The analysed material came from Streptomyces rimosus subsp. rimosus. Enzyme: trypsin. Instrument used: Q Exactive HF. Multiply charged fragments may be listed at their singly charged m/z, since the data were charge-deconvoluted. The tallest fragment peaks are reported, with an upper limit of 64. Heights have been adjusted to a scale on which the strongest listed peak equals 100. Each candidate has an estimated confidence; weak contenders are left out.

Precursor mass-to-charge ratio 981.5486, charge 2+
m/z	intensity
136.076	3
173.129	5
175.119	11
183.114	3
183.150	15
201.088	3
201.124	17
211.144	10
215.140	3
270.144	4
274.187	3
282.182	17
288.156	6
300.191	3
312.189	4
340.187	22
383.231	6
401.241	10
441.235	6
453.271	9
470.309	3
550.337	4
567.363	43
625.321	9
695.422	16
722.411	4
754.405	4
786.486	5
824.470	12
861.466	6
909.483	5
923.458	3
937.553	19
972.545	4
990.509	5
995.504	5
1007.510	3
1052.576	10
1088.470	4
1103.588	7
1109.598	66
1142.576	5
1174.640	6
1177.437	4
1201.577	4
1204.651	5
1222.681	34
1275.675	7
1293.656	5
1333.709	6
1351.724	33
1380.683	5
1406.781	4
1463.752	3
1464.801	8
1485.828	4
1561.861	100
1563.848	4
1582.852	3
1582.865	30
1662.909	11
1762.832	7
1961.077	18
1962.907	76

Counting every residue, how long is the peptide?
18 amino acid residues.

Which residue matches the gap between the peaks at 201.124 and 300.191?
The residue mass of valine (V) is 99.068, which matches the gap of 99.067.

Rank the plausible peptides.
LSVTPIEIGDLEQPPVVR 0.99

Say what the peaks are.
{"1561.861": "y14", "1109.598": "y10", "567.363": "y5", "1222.681": "y11", "1351.724": "y12", "340.187": "int. PIE", "937.553": "y8", "282.182": "b3-H2O", "201.124": "b2", "695.422": "y6", "183.150": "int. PI-CO", "824.470": "y7", "175.119": "y1", "1662.909": "y15", "401.241": "b4", "1052.576": "y9", "211.144": "int. PI", "625.321": "int. PIEIGD", "453.271": "int. PIEI", "1464.801": "y13", "288.156": "int. SVT", "383.231": "b4-H2O", "1333.709": "y12-H2O", "441.235": "int. TPIE", "173.129": "a2", "270.144": "int. SVT-H2O", "722.411": "b7-H2O", "550.337": "y5-NH3", "972.545": "precursor-H2O++", "274.187": "y2", "300.191": "b3", "183.114": "b2-H2O", "470.309": "y4"}

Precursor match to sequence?
Expected m/z 981.5489; deviation -0.4 ppm.

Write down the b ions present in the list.
b2, b3 and b4.

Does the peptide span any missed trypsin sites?
None were missed.

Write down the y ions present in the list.
y1, y2, y4, y5, y6, y7, y8, y9, y10, y11, y12, y13, y14 and y15.